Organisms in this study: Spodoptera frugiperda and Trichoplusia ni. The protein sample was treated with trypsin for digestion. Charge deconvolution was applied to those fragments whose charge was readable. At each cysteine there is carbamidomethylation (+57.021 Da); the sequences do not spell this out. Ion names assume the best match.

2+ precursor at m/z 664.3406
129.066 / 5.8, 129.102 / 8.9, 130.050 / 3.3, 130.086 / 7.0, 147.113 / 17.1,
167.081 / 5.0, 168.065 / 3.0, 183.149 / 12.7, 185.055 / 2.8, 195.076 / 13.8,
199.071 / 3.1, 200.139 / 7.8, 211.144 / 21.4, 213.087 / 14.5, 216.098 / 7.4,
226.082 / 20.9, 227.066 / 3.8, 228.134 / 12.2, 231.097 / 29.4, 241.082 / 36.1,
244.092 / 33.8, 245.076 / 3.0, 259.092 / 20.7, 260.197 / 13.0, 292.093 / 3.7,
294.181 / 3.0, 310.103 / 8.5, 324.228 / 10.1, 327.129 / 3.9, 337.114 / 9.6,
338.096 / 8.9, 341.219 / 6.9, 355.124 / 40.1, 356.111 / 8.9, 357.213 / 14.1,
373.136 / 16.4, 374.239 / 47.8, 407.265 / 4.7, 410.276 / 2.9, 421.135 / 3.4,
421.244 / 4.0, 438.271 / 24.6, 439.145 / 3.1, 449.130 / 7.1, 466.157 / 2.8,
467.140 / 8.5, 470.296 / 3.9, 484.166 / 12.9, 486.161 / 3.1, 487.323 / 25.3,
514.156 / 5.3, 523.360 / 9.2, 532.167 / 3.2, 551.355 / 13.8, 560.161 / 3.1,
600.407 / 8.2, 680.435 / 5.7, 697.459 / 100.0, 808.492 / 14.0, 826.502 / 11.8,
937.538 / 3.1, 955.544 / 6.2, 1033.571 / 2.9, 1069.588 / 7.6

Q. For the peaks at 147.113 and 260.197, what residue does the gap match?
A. Observed difference: 113.084. Matching residue: leucine or isoleucine (L/I). Residue mass: 113.084.

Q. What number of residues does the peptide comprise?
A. A total of 11 residues.

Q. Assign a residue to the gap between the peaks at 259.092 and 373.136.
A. The interval measures 114.044 and matches asparagine (N), residue mass 114.043.

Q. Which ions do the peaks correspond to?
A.
* 147.113 = y1 +K
* 260.197 = y2 +L
* 374.239 = y3 +N
* 487.323 = y4 +I
* 600.407 = y5 +L
* 697.459 = y6 +P
* 826.502 = y7 +E
* 955.544 = y8 +E
* 1069.588 = y9 +N
* 259.092 = b2 +EE
* 373.136 = b3 +N
* 129.102 = y1-18
* 130.086 = y1-17
* 357.213 = y3-17
* 470.296 = y4-17
* 680.435 = y6-17
* 808.492 = y7-18
* 937.538 = y8-18
* 241.082 = b2-18
* 355.124 = b3-18
* 356.111 = b3-17
* 484.166 = b4-18
* 231.097 = a2
* 183.149 = int(PL-28)
* 200.139 = int(IN-28)
* 211.144 = int(PL)
* 216.098 = int(EN-28)
* 226.082 = int(EN-18)
* 228.134 = int(IN)
* 244.092 = int(EN)
* 324.228 = int(PLI)
* 341.219 = int(LIN)
* 438.271 = int(PLIN)
* 551.355 = int(PLINL)

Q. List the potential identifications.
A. EENEEPLINLK
How sure: 0.99
Alternatives: n/a

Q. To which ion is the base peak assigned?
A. m/z 697.459 is labelled y6, which refers to the last 6 residues (PLINLK), charge 1+.

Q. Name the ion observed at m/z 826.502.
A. The peak at m/z 826.502 is the ion y7, which here means the last 7 residues (EPLINLK), charge 1+.

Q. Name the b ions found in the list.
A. b2 and b3.

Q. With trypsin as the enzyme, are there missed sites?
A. No missed sites.